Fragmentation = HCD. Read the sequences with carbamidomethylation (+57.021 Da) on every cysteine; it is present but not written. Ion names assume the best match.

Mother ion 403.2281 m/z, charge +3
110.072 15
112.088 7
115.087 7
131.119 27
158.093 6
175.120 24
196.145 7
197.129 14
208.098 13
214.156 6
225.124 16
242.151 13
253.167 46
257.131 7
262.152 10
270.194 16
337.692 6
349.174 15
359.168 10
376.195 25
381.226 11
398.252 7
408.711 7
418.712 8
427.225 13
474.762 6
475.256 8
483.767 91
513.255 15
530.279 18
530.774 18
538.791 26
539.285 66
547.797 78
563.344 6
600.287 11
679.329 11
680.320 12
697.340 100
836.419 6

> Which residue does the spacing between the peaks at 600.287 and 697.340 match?
Difference 97.053, in line with proline (P) (residue mass 97.053).

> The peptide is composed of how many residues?
10 residues in total.

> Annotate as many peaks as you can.
110.072 imm. H; 112.088 imm. R-NH3; 158.093 y1-NH3+; 175.120 y1+; 214.156 a2+; 225.124 b2-NH3+; 242.151 b2+; 257.131 y4++; 262.152 y2+; 270.194 internal-IR; 349.174 y6++; 359.168 y3-NH3+; 376.195 y3+; 398.252 internal-QIR; 418.712 y7-NH3++; 427.225 y7++; 474.762 y8-H2O++; 475.256 y8-NH3++; 483.767 y8++; 513.255 y4+; 538.791 y9-H2O++; 539.285 y9-NH3++; 547.797 y9++; 600.287 y5+; 679.329 y6-H2O+; 680.320 y6-NH3+; 697.340 y6+; 836.419 y7-NH3+

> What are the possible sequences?
LQIRPSHNSR
Probability: 99%
Competing matches: none

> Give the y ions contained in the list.
y1, y2, y3, y4, y5, y6, y7, y8 and y9.